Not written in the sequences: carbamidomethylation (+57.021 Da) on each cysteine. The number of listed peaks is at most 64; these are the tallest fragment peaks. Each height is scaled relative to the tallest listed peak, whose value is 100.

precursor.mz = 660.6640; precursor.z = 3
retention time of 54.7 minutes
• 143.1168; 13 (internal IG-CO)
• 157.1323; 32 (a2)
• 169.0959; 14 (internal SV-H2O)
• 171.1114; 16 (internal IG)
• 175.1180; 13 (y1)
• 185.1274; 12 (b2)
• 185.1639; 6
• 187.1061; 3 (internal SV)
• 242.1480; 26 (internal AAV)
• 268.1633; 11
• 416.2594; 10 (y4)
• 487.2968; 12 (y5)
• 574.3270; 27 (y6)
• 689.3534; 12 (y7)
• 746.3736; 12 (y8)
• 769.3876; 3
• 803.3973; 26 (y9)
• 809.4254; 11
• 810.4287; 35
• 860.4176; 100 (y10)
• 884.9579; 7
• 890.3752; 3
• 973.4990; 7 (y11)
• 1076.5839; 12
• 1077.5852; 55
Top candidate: AISESDAFSVIGGGDSAAAVR (confident, 99%)
PTMs: none
Explained intensity: 70%
Backbone bonds with an ion: 10 of 20
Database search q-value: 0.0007
Precursor neutral mass: 1978.970 Da
Order taken from the database: A1-I2, S3-V10, A18-V20

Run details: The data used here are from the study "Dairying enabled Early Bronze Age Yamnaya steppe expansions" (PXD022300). For digestion, trypsin was used. Instrument used: Q Exactive HF.